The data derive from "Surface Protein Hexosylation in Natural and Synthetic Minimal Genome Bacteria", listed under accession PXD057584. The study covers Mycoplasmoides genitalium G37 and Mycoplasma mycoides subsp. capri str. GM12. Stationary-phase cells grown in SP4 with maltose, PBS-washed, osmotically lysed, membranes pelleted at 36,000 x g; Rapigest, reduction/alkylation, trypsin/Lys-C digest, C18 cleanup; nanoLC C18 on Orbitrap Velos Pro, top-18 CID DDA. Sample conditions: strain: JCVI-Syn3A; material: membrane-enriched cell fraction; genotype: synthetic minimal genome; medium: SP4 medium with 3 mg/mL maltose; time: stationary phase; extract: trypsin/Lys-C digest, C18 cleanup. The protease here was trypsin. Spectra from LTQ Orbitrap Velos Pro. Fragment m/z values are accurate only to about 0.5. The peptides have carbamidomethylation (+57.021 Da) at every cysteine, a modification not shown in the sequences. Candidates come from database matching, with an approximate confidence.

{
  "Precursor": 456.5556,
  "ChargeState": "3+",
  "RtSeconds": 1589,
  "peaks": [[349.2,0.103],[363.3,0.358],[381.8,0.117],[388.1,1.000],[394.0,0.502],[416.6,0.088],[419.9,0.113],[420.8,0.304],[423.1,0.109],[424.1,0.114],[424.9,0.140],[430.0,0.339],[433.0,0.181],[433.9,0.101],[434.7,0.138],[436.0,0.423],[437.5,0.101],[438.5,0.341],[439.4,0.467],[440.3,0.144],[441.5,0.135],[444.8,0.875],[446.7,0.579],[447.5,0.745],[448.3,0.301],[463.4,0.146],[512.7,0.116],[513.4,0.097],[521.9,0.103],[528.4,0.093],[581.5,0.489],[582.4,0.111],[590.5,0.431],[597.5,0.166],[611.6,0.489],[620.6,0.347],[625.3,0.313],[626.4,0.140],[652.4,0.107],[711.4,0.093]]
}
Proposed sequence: TSHVYHDIMHK [fairly confident]
Mods: none | Molecular formula: C60H90N18O17S | Theoretical neutral mass: 1366.6452 Da | Precursor mass error: -0.2 ppm | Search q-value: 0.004 | Protein match: Dihydrolipoyl dehydrogenase (lpdA, A0AAE2EIN0) | Position in protein: 181-191 | Precursor neutral mass: 1366.645 Da
Peak identities: 394.0 [y9^3], 611.6 [b10^2], 590.5 [y9^2], 363.3 [b6^2], 420.8 [b7^2], 423.1 [y10^3], 521.9 [y8^2], 528.4 [y4]